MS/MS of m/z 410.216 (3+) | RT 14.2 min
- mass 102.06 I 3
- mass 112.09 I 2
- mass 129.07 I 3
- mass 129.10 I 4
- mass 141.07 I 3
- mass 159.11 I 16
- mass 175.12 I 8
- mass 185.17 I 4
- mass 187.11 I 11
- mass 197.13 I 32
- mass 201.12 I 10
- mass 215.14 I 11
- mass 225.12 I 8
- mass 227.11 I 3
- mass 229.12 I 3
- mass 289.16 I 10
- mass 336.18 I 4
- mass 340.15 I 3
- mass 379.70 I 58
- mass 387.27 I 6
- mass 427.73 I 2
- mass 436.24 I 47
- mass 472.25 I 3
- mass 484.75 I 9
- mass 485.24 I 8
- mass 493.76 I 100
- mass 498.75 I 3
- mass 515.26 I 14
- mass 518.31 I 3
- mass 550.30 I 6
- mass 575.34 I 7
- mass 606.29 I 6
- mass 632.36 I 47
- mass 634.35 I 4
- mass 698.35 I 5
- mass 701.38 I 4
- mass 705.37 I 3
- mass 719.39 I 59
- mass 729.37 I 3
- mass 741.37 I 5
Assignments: y1 at 175.12; y2 at 289.16; y4 at 515.26; y5(2+) at 336.18; y6(2+) at 379.70; y7(2+) at 436.24; y8(2+) at 493.76; y9(2+) at 550.30; y6-NH3 at 741.37; y7-NH3(2+) at 427.73; y8-H2O(2+) at 484.75; y8-NH3(2+) at 485.24; b2-H2O at 225.12; b3-H2O at 340.15; a1 at 102.06; a2 at 215.14; internal-LS at 201.12; internal-LD at 229.12; internal-DLSR at 472.25; Imm-R-NH3 at 112.09
Ranked matches:
1. ELDLSRPENR | very strong, 99%
Calculated mass: 1227.6208 Da
Explained intensity: 58%
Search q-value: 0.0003
Protein: Large ribosomal subunit protein uL1 (rpl1, Q6M0L0)
Looks chimeric with: VSGGMIVR/2 at m/z 409.73, with b2 at 187.11; y3 at 387.27; y4 at 518.31; y5 at 575.34; y6 at 632.36; y7 at 719.39

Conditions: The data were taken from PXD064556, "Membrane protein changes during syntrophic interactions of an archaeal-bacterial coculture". Organisms in this study: Nitratidesulfovibrio vulgaris str. Hildenborough and Methanococcus maripaludis S2. The sample: treatment: monoculture; material: whole cells; medium: CCMA medium, anaerobic, 37 °C; time: stationary phase. The digesting enzyme was trypsin. Instrument: Orbitrap Exploris 480 (fragmentation by HCD).